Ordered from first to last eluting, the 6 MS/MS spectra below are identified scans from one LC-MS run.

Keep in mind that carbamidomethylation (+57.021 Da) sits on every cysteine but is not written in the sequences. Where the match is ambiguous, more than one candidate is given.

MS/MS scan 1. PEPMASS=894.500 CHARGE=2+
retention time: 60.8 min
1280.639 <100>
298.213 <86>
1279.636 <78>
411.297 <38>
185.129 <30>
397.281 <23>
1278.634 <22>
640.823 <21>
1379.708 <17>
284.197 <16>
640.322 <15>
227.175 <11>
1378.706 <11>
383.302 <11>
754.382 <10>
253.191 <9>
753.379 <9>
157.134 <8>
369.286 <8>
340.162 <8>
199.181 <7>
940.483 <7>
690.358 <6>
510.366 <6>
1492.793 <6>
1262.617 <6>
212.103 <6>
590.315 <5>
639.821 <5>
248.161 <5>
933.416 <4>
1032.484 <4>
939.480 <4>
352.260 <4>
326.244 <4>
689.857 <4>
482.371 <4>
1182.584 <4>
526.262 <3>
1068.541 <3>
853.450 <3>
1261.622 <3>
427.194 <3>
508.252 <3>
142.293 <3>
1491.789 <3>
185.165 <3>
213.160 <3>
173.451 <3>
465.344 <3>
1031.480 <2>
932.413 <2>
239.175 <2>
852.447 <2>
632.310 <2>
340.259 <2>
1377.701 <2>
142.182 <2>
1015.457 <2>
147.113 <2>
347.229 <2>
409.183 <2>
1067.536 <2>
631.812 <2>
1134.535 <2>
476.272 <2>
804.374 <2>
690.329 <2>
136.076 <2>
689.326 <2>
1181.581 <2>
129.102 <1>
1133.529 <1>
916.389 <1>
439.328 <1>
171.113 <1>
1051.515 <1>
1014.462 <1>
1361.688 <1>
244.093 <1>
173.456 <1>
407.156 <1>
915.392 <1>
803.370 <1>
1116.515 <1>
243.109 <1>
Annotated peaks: y1 +K 147.113, y2 +T 248.161, y3 +V 347.229, y4 +E 476.272, y5 +N 590.315, y6 +Y 753.379, y7 +V 852.447, y8 +S 939.480, y9 +Q 1067.536, y10 +N 1181.581, y11 +P 1278.634, y11^2 639.821, y12 +V 1377.701, b2 +AL 185.129, b3 +I 298.213, b4 +I 411.297, b5 +V 510.366, y1-H2O 129.102, a2 157.134, a4 383.302, a5 482.371, internal-IIV 326.244, internal-PNQ 340.162, internal-LII 340.259, internal-YNE 407.156, internal-PNQS 427.194, internal-LIIV 439.328, internal-PNQSV 526.262, internal-PNQSVY 689.326, Imm-Y 136.076
Candidate sequences:
#1 ALIIVPNQSVYNEVTK (confidence 99%)
Formula: C81H134N20O25
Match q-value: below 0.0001
Residues whose order the peaks leave open: A1-L2

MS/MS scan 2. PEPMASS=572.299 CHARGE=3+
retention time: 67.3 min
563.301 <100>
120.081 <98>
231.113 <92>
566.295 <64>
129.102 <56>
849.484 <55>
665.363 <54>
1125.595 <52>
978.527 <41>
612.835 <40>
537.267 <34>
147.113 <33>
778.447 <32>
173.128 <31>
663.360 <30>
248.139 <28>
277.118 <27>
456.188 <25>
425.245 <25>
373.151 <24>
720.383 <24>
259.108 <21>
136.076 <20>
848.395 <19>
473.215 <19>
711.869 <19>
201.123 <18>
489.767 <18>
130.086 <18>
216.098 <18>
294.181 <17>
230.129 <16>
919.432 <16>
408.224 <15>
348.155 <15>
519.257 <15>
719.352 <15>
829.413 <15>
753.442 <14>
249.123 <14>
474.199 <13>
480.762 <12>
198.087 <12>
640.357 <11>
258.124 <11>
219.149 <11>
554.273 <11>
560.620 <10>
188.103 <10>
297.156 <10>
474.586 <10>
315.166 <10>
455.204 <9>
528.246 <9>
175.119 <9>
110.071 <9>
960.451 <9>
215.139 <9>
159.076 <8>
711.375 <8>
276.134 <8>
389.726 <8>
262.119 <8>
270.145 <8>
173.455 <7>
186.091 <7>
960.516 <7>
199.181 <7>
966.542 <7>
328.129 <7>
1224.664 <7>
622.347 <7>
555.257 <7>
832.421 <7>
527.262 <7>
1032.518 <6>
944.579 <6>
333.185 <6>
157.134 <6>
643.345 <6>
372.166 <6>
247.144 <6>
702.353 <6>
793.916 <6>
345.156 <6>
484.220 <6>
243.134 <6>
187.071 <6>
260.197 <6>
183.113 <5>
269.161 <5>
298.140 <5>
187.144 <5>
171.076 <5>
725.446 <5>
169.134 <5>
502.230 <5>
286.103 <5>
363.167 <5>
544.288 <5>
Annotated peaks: y1 +K 147.113, y2 +F 294.181, y3 +N 408.224, y4 +E 537.267, y5 +K 665.363, y5^2 333.185, y6 +L 778.447, y6^2 389.726, y7 +A 849.484, y7^2 425.245, y8 +E 978.527, y8^2 489.767, y9 +F 1125.595, y9^2 563.301, y10 +V 1224.664, y10^2 612.835, y11^2 +T 663.360, y12^2 +N 720.383, y13^2 +F 793.916, b2 +QF 276.134, y1-H2O 129.102, y1-NH3 130.086, y4-H2O 519.257, y8-H2O 960.516, y8-H2O^2 480.762, y12-H2O^2 711.375, y12-NH3^2 711.869, b2-H2O 258.124, b2-NH3 259.108, b3-H2O 372.166, b3-NH3 373.151, b4-H2O 473.215, b4-NH3 474.199, b6-H2O 719.352, b7-H2O 848.395, b8-H2O 919.432, b9-H2O 1032.518, b12-H2O^2 702.353, a2 248.139, p-H2O^3 566.295, internal-TV-CO 173.128, internal-TV-H2O 183.113, internal-NT-CO 188.103, internal-NT-H2O 198.087, internal-TV 201.123, internal-NT 216.098, internal-VF-CO 219.149, internal-VF 247.144, internal-FE-CO 249.123, internal-FN 262.119, internal-FE 277.118, internal-NTV-H2O 297.156, internal-NTV 315.166, internal-FNT-H2O 345.156, internal-FEA 348.155, internal-FNT 363.167, Imm-F 120.081
Candidate sequences:
#1 QFNTVFEALKENFK (confidence 99%)
Formula: C80H119N19O23
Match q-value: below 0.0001
Residues whose order the peaks leave open: none

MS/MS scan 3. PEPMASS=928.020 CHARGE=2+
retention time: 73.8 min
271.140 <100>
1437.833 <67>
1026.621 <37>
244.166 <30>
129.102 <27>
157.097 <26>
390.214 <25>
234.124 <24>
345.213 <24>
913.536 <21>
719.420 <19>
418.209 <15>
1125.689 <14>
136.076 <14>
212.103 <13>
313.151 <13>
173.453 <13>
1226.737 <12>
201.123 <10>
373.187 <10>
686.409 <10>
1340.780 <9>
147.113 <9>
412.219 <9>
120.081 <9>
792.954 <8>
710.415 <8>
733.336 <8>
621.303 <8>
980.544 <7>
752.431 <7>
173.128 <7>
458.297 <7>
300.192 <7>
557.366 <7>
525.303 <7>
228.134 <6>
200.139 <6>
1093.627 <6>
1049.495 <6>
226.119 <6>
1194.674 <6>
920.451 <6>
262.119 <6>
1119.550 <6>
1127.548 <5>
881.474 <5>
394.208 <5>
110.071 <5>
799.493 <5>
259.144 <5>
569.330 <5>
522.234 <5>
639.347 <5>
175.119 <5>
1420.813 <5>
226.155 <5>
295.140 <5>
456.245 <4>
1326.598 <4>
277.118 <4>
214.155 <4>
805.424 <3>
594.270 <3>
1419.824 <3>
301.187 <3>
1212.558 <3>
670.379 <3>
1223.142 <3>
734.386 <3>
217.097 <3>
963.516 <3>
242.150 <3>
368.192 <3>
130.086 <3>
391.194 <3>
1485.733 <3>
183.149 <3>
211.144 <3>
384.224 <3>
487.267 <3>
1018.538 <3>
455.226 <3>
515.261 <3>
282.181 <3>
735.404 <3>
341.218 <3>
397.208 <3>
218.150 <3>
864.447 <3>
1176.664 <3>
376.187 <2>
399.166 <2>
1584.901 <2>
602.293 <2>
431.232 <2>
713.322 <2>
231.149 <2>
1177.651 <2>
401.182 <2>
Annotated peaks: y1 +K 147.113, y2 +P 244.166, y3 +T 345.213, y4 +I 458.297, y5 +V 557.366, y6 +E 686.409, y7 +I 799.493, y8 +N 913.536, y9 +I 1026.621, y10 +V 1125.689, y11 +T 1226.737, y12 +N 1340.780, y13 +P 1437.833, y13^2 719.420, y14 +F 1584.901, y14^2 792.954, b2 +GV 157.097, b3 +N 271.140, b4 +F 418.209, b5 +P 515.261, y1-NH3 130.086, y2-H2O 226.155, y13-H2O 1419.824, y13-NH3 1420.813, y13-H2O^2 710.415, b4-NH3 401.182, b7-NH3 713.322, a2 129.102, a4 390.214, a5 487.267, internal-TV-CO 173.128, internal-IN-CO 200.139, internal-TV 201.123, internal-PN 212.103, internal-IN 228.134, internal-NF-CO 234.124, internal-NF 262.119, internal-PNT-H2O 295.140, internal-PNT 313.151, internal-INI 341.218, internal-PNTV 412.219, internal-NIEV 456.245, internal-PNTVI 525.303, internal-PNTVIN 639.347, Imm-F 120.081
Candidate sequences:
#1 GVNFPNTVINIEVITPK (confidence 99%)
Formula: C85H139N21O25
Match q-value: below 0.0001
Residues whose order the peaks leave open: G1-V2

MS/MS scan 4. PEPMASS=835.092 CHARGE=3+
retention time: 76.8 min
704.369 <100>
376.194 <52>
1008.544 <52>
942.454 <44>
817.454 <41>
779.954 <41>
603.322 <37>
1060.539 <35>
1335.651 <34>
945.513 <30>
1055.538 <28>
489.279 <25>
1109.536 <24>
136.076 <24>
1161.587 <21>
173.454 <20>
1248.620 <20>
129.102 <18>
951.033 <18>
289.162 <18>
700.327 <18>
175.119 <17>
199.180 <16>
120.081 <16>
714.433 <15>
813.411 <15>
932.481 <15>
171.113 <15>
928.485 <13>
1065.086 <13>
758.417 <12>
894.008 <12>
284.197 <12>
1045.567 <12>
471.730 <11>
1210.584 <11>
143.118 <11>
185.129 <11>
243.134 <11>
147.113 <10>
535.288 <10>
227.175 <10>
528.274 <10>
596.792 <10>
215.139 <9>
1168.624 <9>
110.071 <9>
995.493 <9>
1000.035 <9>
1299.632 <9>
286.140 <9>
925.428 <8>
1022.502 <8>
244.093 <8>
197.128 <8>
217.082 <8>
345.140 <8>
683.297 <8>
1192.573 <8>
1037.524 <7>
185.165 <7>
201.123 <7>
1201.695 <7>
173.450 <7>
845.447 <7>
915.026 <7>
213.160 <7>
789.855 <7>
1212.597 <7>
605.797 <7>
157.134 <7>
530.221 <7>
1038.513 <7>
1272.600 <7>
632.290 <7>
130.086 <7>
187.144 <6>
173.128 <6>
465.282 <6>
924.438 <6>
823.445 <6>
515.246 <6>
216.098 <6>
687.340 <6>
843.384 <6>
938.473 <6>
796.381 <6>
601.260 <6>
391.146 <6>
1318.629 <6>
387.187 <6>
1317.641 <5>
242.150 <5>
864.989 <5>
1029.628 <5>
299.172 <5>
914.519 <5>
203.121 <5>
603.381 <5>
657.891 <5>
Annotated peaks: y1 +R 175.119, y2 +N 289.162, y3 +S 376.194, y4 +L 489.279, y5 +N 603.322, y6 +T 704.369, y7 +L 817.454, y8 +Q 945.513, y9 +D 1060.539, y10 +T 1161.587, y11 +S 1248.620, y12 +S 1335.651, b2 +VA 171.113, b3 +D 286.140, b4 +T 387.187, b5 +Q 515.246, b7 +NA 700.327, b8 +L 813.411, b9 +E 942.454, b10 +L 1055.538, b11 +L 1168.624, y6-NH3 687.340, y8-NH3 928.485, y12-H2O 1317.641, y12-NH3 1318.629, b7-NH3 683.297, b8-NH3 796.381, b9-H2O 924.438, b9-NH3 925.428, b10-H2O 1037.524, b10-NH3 1038.513, a2 143.118, internal-AL-CO 157.134, internal-LS-CO 173.128, internal-AL 185.129, internal-LT-CO 187.144, internal-LT-H2O 197.128, internal-LL-CO 199.180, internal-LS 201.123, internal-LT 215.139, internal-TN 216.098, internal-DT 217.082, internal-LL 227.175, internal-QL 242.150, internal-LE 243.134, internal-DQ 244.093, internal-NAL 299.172, internal-DTQ 345.140, internal-SSTD 391.146
Candidate sequences:
#1 VADTQNALELLSSTDQLTNLSNR (confidence 99%)
Formula: C103H175N31O41
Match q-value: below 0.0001
Residues whose order the peaks leave open: V1-A2, N6-A7

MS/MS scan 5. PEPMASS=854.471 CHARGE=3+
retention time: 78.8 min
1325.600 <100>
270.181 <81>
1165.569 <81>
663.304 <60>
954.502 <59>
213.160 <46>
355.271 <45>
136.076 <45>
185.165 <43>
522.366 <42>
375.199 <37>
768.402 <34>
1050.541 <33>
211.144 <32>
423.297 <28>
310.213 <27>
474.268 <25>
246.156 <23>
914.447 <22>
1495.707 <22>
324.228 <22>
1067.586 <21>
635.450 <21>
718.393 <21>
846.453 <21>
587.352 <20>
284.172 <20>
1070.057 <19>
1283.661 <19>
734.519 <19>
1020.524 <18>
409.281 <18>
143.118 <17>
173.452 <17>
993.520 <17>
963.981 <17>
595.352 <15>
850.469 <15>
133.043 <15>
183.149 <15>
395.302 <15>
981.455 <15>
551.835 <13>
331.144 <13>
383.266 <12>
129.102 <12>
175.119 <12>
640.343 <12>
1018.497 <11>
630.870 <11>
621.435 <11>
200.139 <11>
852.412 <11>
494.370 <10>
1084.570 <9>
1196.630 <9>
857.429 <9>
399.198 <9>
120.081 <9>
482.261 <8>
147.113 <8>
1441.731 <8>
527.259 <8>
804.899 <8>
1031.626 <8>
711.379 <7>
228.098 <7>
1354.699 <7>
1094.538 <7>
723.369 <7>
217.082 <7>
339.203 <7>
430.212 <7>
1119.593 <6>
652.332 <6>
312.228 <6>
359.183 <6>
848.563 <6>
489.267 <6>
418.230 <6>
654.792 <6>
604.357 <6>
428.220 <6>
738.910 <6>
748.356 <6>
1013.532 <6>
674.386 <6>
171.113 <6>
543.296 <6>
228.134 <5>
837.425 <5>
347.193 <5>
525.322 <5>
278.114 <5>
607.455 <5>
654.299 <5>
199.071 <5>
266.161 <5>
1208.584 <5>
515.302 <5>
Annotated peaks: y1 +K 147.113, y2 +H 284.172, y3 +D 399.198, y4 +Q 527.259, y5 +L 640.343, y6 +A 711.379, y7 +G 768.402, y8^2 +S 428.220, y9 +V 954.502, y10 +I 1067.586, y11 +E 1196.630, y12 +S 1283.661, y13 +A 1354.699, y14 +S 1441.731, y18^2 857.429, y19^2 +N 914.447, y20^2 +V 963.981, y21^2 +L 1020.524, y22^2 +V 1070.057, y23^2 +V 1119.593, b2 +LP 211.144, b3 +L 324.228, b4 +V 423.297, b5 +V 522.366, b6 +L 635.450, b7 +V 734.519, b8 +N 848.563, y1-H2O 129.102, y2-H2O 266.161, y8-H2O 837.425, b11-H2O 1031.626, a2 183.149, a4 395.302, a5 494.370, a6 607.455, internal-PLV 310.213, internal-LVV 312.228, internal-PLVV 409.281, internal-PLVVLV 621.435
Candidate sequences:
#1 LPLVVLVNGGSASASEIVSGALQDHK (confidence 99%)
Formula: C112H189N31O37
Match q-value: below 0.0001
Residues whose order the peaks leave open: L1-P2, G9-A12

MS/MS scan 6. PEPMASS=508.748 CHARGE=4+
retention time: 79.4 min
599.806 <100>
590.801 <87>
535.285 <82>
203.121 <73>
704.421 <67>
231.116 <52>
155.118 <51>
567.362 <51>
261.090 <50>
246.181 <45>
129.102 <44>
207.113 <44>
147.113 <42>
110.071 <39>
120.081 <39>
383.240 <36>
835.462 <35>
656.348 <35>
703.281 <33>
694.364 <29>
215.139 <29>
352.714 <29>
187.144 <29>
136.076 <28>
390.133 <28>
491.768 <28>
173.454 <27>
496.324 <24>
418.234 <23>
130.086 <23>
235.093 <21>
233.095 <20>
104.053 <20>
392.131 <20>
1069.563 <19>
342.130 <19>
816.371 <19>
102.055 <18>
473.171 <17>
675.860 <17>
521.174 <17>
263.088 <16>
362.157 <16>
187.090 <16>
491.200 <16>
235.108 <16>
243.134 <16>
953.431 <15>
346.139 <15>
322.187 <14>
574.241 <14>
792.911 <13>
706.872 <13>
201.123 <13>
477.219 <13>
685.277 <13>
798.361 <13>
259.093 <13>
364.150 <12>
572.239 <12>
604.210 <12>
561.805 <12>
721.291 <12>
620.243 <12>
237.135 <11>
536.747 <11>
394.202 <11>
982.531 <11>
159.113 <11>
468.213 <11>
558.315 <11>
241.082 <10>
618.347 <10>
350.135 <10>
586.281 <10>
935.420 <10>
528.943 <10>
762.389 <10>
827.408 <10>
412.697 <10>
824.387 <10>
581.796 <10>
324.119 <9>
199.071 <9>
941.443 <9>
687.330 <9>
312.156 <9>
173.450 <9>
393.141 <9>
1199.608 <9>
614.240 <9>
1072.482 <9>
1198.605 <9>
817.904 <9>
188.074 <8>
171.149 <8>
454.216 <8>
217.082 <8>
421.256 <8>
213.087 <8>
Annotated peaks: y1 +K 147.113, y2 +V 246.181, y3 +H 383.240, y4 +L 496.324, y5 +A 567.362, y6 +H 704.421, y6^2 352.714, y7 +M 835.462, y7^2 418.234, y8 +F 982.531, y8^2 491.768, y9 +S 1069.563, y9^2 535.285, y10 +E 1198.605, y10^2 599.806, y11^2 +L 656.348, y12^2 +T 706.872, b2 +VM 231.116, b3 +M 362.157, b4 +E 491.200, b5 +E 620.243, b6 +T 721.291, y1-H2O 129.102, y1-NH3 130.086, y10-H2O^2 590.801, y13-H2O^2 762.389, y14-NH3^2 827.408, b6-H2O 703.281, b7-H2O 816.371, a2 203.121, internal-TL-CO 187.144, internal-ES-H2O 199.071, internal-SF-CO 207.113, internal-TL 215.139, internal-ES 217.082, internal-ME-CO 233.095, internal-MM-CO 235.093, internal-SF 235.108, internal-HV 237.135, internal-EE-H2O 241.082, internal-LE 243.134, internal-EE 259.093, internal-ME 261.090, internal-MM 263.088, internal-HAL 322.187, internal-ESF-H2O 346.139, internal-ESF 364.150, internal-MEE 390.133, internal-MME 392.131, internal-ALHV 421.256, internal-MMEE 521.174, Imm-E 102.055, Imm-M 104.053, Imm-H 110.071, Imm-F 120.081, y10 M+1 1199.608
Candidate sequences:
#1 VMMEETLESFMHALHVK (confidence 99%)
Formula: C89H142N22O26S3
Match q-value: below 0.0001
Residues whose order the peaks leave open: V1-M2

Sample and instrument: The study covers Sulfurospirillum multivorans and Sulfurospirillum cavolei NBRC 109482. Recorded for this sample: material: cells; extract: crude extract, short SDS gel cleanup. Proteolytic enzyme: trypsin. Spectra were acquired by HCD fragmentation; the instrument was Orbitrap Fusion.